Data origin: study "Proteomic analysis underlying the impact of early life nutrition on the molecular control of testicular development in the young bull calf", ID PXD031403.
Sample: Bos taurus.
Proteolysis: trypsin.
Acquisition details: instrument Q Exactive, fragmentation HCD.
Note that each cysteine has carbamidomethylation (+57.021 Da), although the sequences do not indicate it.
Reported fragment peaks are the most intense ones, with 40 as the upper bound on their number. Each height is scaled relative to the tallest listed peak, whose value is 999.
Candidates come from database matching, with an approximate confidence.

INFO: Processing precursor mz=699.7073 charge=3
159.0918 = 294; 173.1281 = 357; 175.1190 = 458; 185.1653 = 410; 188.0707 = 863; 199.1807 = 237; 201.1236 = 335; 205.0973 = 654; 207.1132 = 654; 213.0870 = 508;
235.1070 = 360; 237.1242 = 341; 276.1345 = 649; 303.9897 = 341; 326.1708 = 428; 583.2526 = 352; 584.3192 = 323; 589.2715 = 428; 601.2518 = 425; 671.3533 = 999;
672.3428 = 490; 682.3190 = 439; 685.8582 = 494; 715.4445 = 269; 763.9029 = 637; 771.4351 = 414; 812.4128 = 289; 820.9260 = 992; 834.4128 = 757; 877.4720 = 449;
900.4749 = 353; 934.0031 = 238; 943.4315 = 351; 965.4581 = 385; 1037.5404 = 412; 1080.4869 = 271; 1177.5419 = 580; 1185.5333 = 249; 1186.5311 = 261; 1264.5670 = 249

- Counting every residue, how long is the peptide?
  Residues: 19.

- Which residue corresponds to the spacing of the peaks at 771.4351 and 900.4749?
  Taking the difference yields 129.0398, in agreement with glutamate (E), residue mass 129.0426.

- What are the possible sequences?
  ETLLNGVGYLHEGLSPLER
Chance of being right: 0.99

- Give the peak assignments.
  175.1190,y1
213.0870,b2-H2O
326.1708,b3-H2O
685.8582,y12^2
763.9029,y14^2
771.4351,y7
812.4128,y15-NH3^2
820.9260,y15^2
877.4720,y16^2
900.4749,y8
934.0031,y17^2
1037.5404,y9
Probably mixed in: SFESTVGQSPDMYSYVFR, 3+, precursor 700.65. Ions: b2 235.1070, y4 584.3192, y5 671.3533, y6 834.4128, y7 965.4581, y8 1080.4869, y9 1177.5419, y10 1264.5670